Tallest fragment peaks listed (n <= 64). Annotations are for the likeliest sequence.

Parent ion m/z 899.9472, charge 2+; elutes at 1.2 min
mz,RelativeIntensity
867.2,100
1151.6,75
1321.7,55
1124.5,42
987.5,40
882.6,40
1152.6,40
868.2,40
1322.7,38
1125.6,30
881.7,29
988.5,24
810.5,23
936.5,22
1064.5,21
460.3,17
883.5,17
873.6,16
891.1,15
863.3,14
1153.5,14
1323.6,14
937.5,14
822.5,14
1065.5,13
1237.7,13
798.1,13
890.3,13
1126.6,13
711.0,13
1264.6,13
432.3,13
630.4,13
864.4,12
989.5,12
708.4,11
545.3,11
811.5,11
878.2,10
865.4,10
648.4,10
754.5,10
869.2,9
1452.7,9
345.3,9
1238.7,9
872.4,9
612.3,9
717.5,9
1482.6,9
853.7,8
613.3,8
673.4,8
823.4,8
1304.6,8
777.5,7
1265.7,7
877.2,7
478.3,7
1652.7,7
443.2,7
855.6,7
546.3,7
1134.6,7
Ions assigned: y4 432.3, y5 +L 545.3, y6 +Y 708.4, y7 +N 822.5, y8 +N 936.5, y9 +Q 1064.5, y10 +S 1151.6, y11 +L 1264.6, y12 +G 1321.7, y13^2 +V 711.0, y14^2 +S 754.5, y15^2 +S 798.1, b5 478.3, b7 +GL 648.4, b9 +SQ 863.3, b14 1482.6, b16 +GL 1652.7, y10-17 1134.6, y12-17 1304.6, b5-18 460.3, b7-18 630.4, p-18^2 891.1, y7 13C 823.4, y8 13C 937.5, y9 13C 1065.5, y10 13C 1152.6, y11 13C 1265.7, y12 13C 1322.7
Interpretation: GFSSVGLSQNNYLDGLK - confident
Modified residues: none | Elemental formula: C79H123N21O27 | Theoretical neutral mass: 1797.8897 Da | Precursor mass error: -5.5 ppm | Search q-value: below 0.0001 | Neutral mass: 1797.880 Da | Residues whose order the peaks leave open: G1-F2, G15-L16

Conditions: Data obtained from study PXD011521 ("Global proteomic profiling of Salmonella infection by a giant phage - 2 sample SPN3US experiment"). For digestion, trypsin was used. Which instrument? LTQ Orbitrap Velos. The fragment scans are low resolution (about ±0.5 m/z).